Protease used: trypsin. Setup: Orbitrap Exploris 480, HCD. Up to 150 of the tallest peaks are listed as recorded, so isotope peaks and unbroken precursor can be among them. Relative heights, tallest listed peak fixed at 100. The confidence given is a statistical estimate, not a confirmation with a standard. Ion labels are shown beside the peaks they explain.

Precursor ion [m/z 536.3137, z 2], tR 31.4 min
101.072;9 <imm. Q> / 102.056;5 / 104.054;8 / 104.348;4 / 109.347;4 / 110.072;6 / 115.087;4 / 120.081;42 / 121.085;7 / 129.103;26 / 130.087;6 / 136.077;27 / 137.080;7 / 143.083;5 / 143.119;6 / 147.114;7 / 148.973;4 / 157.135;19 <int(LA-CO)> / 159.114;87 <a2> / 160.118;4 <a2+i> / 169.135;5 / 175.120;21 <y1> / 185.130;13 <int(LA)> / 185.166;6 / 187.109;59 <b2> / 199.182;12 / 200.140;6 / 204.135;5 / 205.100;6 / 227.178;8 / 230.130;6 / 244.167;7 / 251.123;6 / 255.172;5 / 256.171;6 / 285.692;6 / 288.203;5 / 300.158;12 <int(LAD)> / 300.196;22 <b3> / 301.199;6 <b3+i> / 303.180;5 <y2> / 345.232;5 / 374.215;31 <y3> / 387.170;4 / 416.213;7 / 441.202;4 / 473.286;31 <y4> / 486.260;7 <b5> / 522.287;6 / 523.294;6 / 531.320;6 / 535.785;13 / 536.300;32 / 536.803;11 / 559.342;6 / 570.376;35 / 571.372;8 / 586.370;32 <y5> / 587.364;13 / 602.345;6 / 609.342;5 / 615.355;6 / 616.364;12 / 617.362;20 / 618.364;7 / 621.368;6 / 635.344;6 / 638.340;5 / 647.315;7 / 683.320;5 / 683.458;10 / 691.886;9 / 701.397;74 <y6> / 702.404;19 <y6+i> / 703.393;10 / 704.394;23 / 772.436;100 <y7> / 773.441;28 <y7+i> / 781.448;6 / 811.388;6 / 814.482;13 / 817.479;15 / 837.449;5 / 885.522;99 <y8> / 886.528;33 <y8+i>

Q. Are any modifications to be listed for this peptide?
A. No, none.

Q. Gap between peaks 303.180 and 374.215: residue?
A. Gap 71.035: alanine (A), residue mass 71.037.

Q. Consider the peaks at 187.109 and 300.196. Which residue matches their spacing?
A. Observed difference: 113.087. Matching residue: leucine or isoleucine (L/I). Residue mass: 113.084.

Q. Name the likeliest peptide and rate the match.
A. {"SVLADLVAQR": "99%"}